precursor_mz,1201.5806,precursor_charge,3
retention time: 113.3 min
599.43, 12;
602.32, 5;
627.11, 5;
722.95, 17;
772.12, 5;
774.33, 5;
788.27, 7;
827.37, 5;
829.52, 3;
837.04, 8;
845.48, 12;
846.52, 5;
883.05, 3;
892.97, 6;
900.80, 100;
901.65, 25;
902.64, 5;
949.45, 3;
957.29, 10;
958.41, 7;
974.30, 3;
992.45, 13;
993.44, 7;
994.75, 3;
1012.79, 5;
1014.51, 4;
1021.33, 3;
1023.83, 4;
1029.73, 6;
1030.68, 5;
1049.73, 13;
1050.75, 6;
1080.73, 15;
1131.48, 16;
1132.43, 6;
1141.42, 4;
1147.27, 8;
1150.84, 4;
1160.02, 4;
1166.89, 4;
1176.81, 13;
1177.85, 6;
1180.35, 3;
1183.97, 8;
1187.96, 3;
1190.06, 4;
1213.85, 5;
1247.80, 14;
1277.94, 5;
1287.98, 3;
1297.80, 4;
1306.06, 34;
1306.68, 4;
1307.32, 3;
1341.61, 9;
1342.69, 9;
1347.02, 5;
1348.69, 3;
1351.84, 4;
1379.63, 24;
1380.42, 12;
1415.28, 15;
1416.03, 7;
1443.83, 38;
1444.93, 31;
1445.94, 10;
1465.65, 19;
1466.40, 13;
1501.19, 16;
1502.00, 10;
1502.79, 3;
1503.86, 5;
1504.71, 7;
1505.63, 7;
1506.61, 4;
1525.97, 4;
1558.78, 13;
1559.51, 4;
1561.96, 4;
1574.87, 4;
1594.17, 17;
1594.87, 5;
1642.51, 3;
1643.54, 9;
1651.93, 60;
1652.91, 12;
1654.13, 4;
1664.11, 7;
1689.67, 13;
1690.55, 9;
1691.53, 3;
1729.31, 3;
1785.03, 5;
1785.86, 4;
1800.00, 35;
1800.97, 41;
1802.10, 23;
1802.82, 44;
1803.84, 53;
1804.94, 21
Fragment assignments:
m/z 599.43: y5
m/z 1029.73: y9
m/z 1176.81: y10
m/z 1247.80: y11
m/z 1443.83: y13
m/z 1574.87: y14
m/z 900.80: y16++
m/z 1131.48: y20++
m/z 1277.94: y22++
m/z 1306.06: y23++
m/z 1379.63: y24++
m/z 1415.28: y25++
m/z 1465.65: y26++
m/z 1501.19: y27++
m/z 1558.78: y28++
m/z 1594.17: y29++
m/z 1651.93: y30++
m/z 602.32: b5
m/z 774.33: b7
m/z 992.45: b9
m/z 1341.61: b12
m/z 1504.71: b13
m/z 1689.67: b15
m/z 1802.82: b16
m/z 1080.73: b19++
m/z 1351.84: b24++
m/z 827.37: b8-H2O
m/z 1342.69: b24-H2O++
m/z 845.48: b8 or b15++
m/z 993.44: b9 isotope
m/z 1030.68: y9 isotope
m/z 1177.85: y10 isotope
m/z 1444.93: y13 isotope
m/z 1505.63: b13 isotope
m/z 1690.55: b15 isotope
m/z 1803.84: b16 isotope
Proposed peptide: YHDADATAFGYEYGQIPQ[+0.9840]MPVAFQSSKPLIEK
How sure: 0.75
Other candidates: YHDADATAFGYEYGQ[+0.9840]IPQMPVAFQSSKPLIEK (confidence 0.15)
The site of the modification is ambiguous.
Measured neutral mass: 3601.720 Da

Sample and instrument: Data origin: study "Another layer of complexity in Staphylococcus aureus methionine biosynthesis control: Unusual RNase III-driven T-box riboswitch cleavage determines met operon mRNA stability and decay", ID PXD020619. Sample origin: Staphylococcus aureus subsp. aureus str. Newman. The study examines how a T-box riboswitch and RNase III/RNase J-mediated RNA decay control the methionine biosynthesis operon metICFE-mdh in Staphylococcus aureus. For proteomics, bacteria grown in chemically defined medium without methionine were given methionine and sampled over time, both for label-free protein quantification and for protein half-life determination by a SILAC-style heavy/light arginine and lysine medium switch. Sample conditions: strain: Newman; material: cells; medium: chemically defined medium without methionine; treatment: methionine addition after methionine deprivation; dose: 10 mM methionine; time: 240 min after methionine addition; method: Orbitrap Elite, label-free. For digestion, trypsin was used. Fragmented by CID. Fragment masses are of low resolution, good to about 0.5 m/z.